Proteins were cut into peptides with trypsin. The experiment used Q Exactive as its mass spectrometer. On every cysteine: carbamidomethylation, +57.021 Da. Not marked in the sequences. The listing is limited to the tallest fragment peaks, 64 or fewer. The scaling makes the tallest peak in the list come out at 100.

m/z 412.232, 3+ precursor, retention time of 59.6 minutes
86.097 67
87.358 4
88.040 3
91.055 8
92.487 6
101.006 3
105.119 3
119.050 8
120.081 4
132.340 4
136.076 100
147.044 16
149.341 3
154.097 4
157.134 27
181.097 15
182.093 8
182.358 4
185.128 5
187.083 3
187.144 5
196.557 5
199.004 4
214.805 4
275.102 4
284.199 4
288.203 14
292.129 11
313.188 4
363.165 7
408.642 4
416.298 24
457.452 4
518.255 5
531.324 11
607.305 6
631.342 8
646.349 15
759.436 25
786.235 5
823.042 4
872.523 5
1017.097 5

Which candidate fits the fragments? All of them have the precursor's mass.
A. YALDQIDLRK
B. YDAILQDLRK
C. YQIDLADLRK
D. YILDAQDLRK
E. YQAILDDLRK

The answer is E, YQAILDDLRK.

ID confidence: confident
Peak assignments:
86.097	imm. L/I
88.040	imm. D
136.076	imm. Y
157.134	int. AI-CO
185.128	int. AI
275.102	b2-NH3
292.129	b2
313.188	int. QAI
363.165	b3
416.298	y3
531.324	y4
646.349	y5
759.436	y6
872.523	y7